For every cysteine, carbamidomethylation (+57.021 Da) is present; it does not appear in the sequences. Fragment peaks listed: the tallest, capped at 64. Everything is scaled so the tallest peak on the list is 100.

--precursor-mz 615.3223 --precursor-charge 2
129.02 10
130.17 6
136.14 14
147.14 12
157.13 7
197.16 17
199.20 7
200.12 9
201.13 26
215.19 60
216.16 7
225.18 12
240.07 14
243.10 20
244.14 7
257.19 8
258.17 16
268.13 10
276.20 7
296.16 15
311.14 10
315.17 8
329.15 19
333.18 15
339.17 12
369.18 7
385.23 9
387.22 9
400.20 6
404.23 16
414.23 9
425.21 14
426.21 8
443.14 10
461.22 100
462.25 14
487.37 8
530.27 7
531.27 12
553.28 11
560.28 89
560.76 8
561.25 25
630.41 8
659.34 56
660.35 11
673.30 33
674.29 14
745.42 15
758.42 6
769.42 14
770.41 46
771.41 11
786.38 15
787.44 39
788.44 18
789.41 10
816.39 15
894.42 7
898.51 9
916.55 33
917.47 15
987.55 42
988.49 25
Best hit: ELAEQVVGAGEK
How sure: high, 99%
Runners-up: none found
PTMs: none | Elemental formula: C52H88N14O20 | Calculated mass: 1228.6299 Da | Backbone bonds with an ion: 10 of 11 | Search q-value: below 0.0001 | From protein: Protein splicing site (Tery_1543, Q115K1) | Position in protein: 1495-1506 | Residues the ladder does not order: E1-L2
Peak identities:
- 129.02: y1-H2O
- 147.14: y1
- 215.19: a2
- 225.18: b2-H2O
- 243.10: b2
- 258.17: y2-H2O
- 276.20: y2
- 296.16: b3-H2O
- 315.17: y3-H2O
- 333.18: y3
- 387.22: y4-NH3
- 404.23: y4
- 425.21: b4-H2O
- 443.14: b4
- 461.22: y5
- 462.25: y5 isotope
- 553.28: b5-H2O
- 560.28: y6
- 659.34: y7
- 660.35: y7 isotope
- 769.42: b7
- 770.41: y8-NH3
- 771.41: y8-NH3 isotope
- 787.44: y8
- 788.44: y8 isotope
- 898.51: y9-H2O
- 916.55: y9
- 917.47: y9 isotope
- 987.55: y10
- 988.49: y10 isotope

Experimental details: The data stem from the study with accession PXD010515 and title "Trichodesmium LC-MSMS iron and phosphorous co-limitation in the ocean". The specimen is from Trichodesmium erythraeum IMS101. Trichodesmium erythraeum IMS101 was grown under replete, iron-limited, phosphorus-limited and Fe/P co-limited conditions. Cell lines had been selected under 380 or 750 ppm CO2 for about 7 years. The study compares label-free proteomes across nutrient and CO2 treatments with three biological replicates each. The sample: strain: IMS101. The protease here was trypsin. Analysis was carried out on Orbitrap Fusion. The fragment scans are low resolution (about ±0.5 m/z).